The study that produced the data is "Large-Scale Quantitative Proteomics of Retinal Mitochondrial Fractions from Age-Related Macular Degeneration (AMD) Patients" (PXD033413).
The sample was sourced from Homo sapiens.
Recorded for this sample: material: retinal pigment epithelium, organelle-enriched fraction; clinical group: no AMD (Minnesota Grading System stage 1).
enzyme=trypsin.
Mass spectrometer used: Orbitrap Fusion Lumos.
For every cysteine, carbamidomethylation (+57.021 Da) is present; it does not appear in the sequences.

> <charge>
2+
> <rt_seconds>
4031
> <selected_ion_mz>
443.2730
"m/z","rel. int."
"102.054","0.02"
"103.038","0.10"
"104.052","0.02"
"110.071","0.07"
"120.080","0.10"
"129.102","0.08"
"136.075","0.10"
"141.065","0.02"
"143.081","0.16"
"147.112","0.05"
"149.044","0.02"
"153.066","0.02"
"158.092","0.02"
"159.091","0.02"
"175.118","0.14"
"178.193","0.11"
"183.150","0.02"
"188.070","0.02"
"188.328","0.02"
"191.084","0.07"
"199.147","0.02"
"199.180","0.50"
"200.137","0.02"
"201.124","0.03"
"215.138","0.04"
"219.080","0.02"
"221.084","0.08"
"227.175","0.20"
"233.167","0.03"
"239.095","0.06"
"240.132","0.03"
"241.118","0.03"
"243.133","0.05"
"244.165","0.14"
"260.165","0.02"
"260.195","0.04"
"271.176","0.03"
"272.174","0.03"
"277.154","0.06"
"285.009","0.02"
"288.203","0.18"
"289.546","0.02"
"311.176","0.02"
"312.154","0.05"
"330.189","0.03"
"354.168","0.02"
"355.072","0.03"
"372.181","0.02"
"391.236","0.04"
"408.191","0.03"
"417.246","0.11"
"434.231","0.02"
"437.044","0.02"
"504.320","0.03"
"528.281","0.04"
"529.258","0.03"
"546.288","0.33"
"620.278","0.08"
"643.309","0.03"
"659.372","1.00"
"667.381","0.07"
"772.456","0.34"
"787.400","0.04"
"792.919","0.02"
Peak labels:
y1: 175.118
y2: 288.203
y3: 417.246
y4: 546.288
y5: 659.372
y5(2+): 330.189
y6: 772.456
b2: 227.175
y1-17: 158.092
y2-17: 271.176
y4-18: 528.281
y4-17: 529.258
a2: 199.180
LE-28 internal: 215.138
LE internal: 243.133
Imm-E: 102.054
Candidates, best first:
* LLLEELR	0.75
* ILIEELR	0.15
* LILEELR	0.05
The I/L forms fit the peaks equally well.
Precursor neutral mass: 884.531 Da